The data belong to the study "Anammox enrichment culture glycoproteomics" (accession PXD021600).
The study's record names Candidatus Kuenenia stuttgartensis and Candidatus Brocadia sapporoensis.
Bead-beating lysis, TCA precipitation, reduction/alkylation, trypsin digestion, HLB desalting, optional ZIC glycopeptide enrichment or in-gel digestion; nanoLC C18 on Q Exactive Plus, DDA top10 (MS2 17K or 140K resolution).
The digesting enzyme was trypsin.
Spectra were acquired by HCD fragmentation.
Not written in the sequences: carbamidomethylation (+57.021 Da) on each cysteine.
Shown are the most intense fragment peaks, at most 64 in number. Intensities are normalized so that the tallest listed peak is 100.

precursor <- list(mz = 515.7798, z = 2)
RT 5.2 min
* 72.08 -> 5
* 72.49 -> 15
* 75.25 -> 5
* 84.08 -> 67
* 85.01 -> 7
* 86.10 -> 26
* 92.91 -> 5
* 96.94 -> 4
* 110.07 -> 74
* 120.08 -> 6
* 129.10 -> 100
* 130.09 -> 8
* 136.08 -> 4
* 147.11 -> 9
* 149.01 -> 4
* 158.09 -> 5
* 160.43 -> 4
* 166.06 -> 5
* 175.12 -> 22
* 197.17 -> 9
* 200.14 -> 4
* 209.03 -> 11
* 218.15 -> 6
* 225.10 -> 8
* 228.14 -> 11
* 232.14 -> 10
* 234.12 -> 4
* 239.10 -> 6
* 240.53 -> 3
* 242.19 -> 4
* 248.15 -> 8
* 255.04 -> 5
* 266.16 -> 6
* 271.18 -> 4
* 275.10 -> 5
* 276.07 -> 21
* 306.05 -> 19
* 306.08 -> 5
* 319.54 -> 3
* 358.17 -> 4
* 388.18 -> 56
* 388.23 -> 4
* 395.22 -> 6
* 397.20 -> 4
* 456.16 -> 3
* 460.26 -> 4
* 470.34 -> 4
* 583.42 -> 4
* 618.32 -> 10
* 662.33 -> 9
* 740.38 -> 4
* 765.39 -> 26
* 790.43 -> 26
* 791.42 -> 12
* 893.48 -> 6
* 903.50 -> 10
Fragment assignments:
m/z 175.12: y1 +R
m/z 232.14: y2 +G
m/z 460.26: y4 +VE
m/z 618.32: y6 +SA
m/z 765.39: y7 +F
m/z 893.48: y8 +K
m/z 266.16: b2 +HK
m/z 158.09: y1-NH3
m/z 248.15: b2-H2O
m/z 395.22: b3-H2O
m/z 72.08: V immonium
m/z 84.08: K-NH3 immonium
m/z 110.07: H immonium
m/z 120.08: F immonium
Best hit: HKFSAVEGR (99%)
Modified residues: none; Formula: C45H71N15O13; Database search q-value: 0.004; Protein: Putative hydroxylamine oxidoreductase hao (hao_2, A0A2C9CG41); Taxon: Kuenenia stuttgartiensis; Observed mass: 1029.545 Da; Order not fixed by the main ion series: S4-A5, V6-E7